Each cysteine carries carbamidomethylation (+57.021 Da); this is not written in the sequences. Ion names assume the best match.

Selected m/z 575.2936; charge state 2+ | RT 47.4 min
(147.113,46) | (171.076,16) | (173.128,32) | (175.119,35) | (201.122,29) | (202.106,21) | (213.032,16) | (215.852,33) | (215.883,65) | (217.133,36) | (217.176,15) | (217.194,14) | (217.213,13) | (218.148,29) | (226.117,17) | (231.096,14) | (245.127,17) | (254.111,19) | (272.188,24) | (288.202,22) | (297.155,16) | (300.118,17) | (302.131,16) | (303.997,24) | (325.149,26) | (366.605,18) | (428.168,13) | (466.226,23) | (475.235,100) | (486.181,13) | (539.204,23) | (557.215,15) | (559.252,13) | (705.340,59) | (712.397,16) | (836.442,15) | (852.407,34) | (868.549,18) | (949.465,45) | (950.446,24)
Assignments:
y(1) +K 147.11
y(6) 705.34
y(7) +F 852.41
y(8) +P 949.47
y(8)^2 475.24
b(2) +LS 201.12
y(8)-H2O^2 466.23
a(2) 173.13
Top candidate: LSPFTENVDK, 90%
Modified residues: none
Chemical formula: C51H80N12O18
Mass error: +1.1 ppm
Explained intensity: 35%
Cleavages seen: 4 of 9
Source protein: Crystallin beta-gamma domain containing 3 (CRYBG3, G3MZ11)
Protein positions: 2208-2217
Taxon: Bos taurus

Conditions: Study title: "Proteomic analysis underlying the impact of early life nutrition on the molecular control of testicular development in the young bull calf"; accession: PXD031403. Species: Bos taurus. Sample conditions: material: testes parenchyma. Cleavage enzyme: trypsin. Tandem mass spectra were obtained on Q Exactive by means of HCD fragmentation.